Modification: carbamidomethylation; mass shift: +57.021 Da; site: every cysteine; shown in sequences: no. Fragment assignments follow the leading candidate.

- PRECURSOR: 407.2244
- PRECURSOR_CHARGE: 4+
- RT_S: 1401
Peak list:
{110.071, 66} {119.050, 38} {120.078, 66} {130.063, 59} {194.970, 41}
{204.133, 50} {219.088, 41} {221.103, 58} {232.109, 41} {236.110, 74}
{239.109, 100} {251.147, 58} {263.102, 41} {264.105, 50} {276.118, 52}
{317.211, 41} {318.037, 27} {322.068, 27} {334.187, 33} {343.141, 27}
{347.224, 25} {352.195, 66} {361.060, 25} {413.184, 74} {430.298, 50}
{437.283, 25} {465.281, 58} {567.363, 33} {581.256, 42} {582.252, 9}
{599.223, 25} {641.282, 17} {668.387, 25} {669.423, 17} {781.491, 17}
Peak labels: 204.133 y(2)+, 317.211 y(3)+, 430.298 y(4)+, 567.363 y(5)+, 668.387 y(6)+, 781.491 y(7)+, 413.184 b(4)+, 581.256 b(5)-H2O+, 334.187 int. LTH-H2O, 352.195 int. LTH, 465.281 int. LTHL, 110.071 Imm-H, 120.078 Imm-F, 582.252 b(5)-H2O+ iso1
Candidate peptides: {"SSHTWFVLTHLLGK": 0.99}
Formula: C77H116N20O19; Calculated monoisotopic mass: 1624.8726 Da; Precursor mass error: -2.5 ppm; Backbone bonds with an ion: 7 of 13; Neutral mass: 1624.868 Da

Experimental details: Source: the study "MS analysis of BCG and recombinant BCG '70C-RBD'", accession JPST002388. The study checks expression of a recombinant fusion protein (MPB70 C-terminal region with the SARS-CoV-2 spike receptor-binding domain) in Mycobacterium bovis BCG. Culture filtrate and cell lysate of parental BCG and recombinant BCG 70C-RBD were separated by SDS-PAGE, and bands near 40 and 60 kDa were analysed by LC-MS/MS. Sample conditions: organism: Mycobacterium bovis BCG; medium: Sauton medium; extract: SDS-PAGE gel band, in-gel trypsin digest. The proteins underwent trypsin digestion. Mass spectrometer: TripleTOF 5600.